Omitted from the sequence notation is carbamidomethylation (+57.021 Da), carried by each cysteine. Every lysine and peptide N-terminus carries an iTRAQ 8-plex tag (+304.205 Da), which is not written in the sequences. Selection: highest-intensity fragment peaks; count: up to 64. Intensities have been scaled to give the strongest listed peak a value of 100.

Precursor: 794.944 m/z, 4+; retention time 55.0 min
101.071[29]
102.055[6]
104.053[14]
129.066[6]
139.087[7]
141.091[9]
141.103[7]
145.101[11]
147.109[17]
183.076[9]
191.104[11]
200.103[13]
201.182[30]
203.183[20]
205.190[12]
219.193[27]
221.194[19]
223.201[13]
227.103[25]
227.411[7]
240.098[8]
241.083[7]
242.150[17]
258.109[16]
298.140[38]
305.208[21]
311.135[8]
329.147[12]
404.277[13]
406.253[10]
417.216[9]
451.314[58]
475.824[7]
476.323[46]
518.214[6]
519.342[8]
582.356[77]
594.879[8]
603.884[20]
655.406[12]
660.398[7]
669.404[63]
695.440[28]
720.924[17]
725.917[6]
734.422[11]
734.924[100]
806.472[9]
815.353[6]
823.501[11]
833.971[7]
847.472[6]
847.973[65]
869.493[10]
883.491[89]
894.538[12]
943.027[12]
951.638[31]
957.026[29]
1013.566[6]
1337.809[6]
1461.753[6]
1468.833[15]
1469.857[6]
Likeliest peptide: TLKPGTMMPEAFLQEAQIMK
Confidence: secure, 99%
PTMs: only the fixed ones; Calculated mass: 3175.7575 Da; Explained intensity: 71%; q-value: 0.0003; Precursor neutral mass: 3175.747 Da; Order taken from the database: P4-T6, P9-E10, Q14-E15
Peak annotations: 101.071: Q immonium, 102.055: E immonium, 104.053: M immonium, 200.103: internal AQ, 227.103: internal PE, 240.098: internal QE-H2O, 242.150: internal LQ, 258.109: internal QE, 298.140: internal PEA, 311.135: internal QEA-H2O, 329.147: internal QEA, 406.253: b1, 451.314: y1, 476.323: b3^2, 519.342: b2, 582.356: y2, 594.879: b6-H2O^2, 603.884: b6^2, 660.398: b7-H2O^2, 669.404: b7^2, 695.440: y3, 725.917: b8-H2O^2, 734.924: b8^2, 806.472: y4-NH3, 823.501: y4, 847.973: b10^2, 883.491: b11^2, 894.538: y5, 951.638: b3, 957.026: b12^2, 1013.566: b13^2, 1337.809: b7, 1468.833: b8

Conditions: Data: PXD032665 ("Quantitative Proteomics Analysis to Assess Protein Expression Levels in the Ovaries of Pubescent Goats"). The sample material stems from Capra hircus. Conditions of this sample: strain: Anhui white goat; material: ovary; itraq mix: prepubertal and pubertal ovaries. Enzymatic digestion was performed using trypsin. The data come from Q Exactive HF.